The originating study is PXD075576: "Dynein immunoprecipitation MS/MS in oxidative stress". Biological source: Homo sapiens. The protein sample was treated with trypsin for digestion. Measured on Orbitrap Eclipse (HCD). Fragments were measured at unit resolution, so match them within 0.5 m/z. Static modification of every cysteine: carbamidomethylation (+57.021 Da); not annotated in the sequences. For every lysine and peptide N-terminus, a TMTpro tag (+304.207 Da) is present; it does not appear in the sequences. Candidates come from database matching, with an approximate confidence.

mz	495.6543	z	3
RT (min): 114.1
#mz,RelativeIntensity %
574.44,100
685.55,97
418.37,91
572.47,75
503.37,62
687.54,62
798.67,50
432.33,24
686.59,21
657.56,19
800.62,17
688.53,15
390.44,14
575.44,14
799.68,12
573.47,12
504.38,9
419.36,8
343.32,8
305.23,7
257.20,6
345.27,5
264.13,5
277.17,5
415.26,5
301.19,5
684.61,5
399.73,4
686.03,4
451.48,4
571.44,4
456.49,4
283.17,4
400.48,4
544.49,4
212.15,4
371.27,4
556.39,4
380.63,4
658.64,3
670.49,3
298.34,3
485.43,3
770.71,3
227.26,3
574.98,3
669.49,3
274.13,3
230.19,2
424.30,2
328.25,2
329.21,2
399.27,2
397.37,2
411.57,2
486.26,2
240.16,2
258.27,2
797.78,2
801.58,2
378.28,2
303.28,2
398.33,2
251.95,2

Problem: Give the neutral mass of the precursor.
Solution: Neutral mass: 1483.941 Da; formula: (m/z − 1.00728) × 3.

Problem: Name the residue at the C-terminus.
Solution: The residue is arginine (R).

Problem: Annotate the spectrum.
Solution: {"345.27": "y3", "432.33": "y4", "503.37": "y5", "574.44": "y6", "687.54": "y7", "800.62": "y8", "418.37": "b1", "572.47": "b3", "685.55": "b4", "798.67": "b5", "390.44": "a1", "544.49": "a3", "657.56": "a4", "419.36": "b1 isotope", "504.38": "y5 isotope", "573.47": "b3 isotope", "688.53": "y7 isotope", "799.68": "b5 isotope", "801.58": "y8 isotope"}

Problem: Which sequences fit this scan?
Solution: {"IPGIIIAASAVR": 0.99}

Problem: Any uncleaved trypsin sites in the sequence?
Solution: No site was missed.

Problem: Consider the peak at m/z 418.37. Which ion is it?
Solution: For m/z 418.37, the assignment is b1: the first residue (I), charge 1+.

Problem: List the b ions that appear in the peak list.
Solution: b1, b3, b4 and b5.